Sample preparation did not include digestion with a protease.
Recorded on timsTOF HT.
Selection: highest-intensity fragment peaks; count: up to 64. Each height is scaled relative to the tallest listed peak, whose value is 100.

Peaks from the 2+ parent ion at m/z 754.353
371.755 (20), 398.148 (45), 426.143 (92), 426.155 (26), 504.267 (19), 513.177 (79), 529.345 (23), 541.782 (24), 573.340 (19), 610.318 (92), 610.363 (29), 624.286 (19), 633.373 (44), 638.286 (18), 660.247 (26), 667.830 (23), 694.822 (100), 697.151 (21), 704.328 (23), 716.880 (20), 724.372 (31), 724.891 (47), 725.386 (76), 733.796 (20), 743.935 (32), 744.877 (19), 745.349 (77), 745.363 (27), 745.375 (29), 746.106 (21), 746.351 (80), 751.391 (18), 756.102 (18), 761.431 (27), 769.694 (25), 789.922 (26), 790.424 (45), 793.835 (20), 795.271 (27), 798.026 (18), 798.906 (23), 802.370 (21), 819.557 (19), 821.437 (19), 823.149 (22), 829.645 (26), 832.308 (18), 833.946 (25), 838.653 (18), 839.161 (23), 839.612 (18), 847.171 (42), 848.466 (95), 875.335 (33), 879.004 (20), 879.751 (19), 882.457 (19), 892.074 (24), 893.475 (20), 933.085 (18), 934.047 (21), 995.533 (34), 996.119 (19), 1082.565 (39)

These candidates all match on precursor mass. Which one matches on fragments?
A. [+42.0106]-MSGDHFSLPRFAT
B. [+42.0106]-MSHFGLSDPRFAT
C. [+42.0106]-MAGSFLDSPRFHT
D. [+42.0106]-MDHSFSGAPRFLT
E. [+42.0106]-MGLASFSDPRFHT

The peptide is [+42.0106]-MDHSFSGAPRFLT (D). b and y ion matches: 2 for A, 4 for B, 2 for C, 14 for D and 2 for E.

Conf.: 99%
Assignments: 398.15 a3, 426.14 b3, 513.18 b4, 541.78 y10²⁺, 610.32 y11²⁺, 633.37 y5, 638.29 b11²⁺, 660.25 b5, 667.83 y12²⁺, 694.82 b12²⁺, 745.35 precursor-H2O²⁺, 761.43 y7, 848.47 y8, 875.34 b8, 995.53 y9, 1082.57 y10